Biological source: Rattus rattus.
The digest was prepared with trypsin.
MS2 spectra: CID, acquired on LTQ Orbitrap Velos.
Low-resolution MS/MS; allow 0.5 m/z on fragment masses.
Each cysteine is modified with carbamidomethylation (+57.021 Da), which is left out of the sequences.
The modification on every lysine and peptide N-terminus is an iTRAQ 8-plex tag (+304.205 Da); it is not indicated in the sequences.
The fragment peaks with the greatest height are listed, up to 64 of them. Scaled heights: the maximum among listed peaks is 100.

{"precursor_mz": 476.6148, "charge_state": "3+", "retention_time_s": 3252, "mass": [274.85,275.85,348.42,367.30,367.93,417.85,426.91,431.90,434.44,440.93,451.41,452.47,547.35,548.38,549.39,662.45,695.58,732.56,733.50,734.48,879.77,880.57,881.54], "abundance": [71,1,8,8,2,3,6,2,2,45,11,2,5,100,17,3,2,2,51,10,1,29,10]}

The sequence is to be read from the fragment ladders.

The precursor sits at m/z 476.6148 with charge 3+, so the neutral mass is 1426.823 Da.

Reading the y ions from the C-terminus, with water plus a proton (19.018) as the start:
y1 451.41: +432.39 = K(+304.21)
y2 548.38: +96.97 = P
y3 695.58: +147.20 = F
Remainder from the last y ion to MH+: 732.25 = an unresolved gap

b series read N-terminus first; origin at a proton (1.007):
b2 547.35: +546.34 = a gap that fits E + L/I, or N + Q, after taking off the terminal +304.21 (order open)
b3 662.45: +115.10 = D
b4 733.50: +71.05 = A
b5 880.57: +147.07 = F
What is left from the last b ion to MH+ less water: 529.25 = a gap that fits K(+304.21) + P (order open)

The steps fix [gap 546.34]DAFPK, where a mass stands for residues that they leave open.

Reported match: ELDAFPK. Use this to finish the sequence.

546.34 Da is [iTRAQ8plex]-EL, whose residues add up to 546.332.
Total: 1426.828 Da calculated, 1426.823 Da from the precursor.

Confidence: high, 99%
Matched peaks:
m/z 548.38: y2
m/z 274.85: y2 2+
m/z 733.50: b4
m/z 440.93: b5 2+
m/z 880.57: b5
m/z 549.39: y2 13C
m/z 451.41: y1
m/z 734.48: b4 13C
m/z 367.30: b4 2+
m/z 348.42: y3 2+
m/z 547.35: b2
m/z 662.45: b3
m/z 431.90: b5-H2O 2+
m/z 695.58: y3
m/z 452.47: y1 13C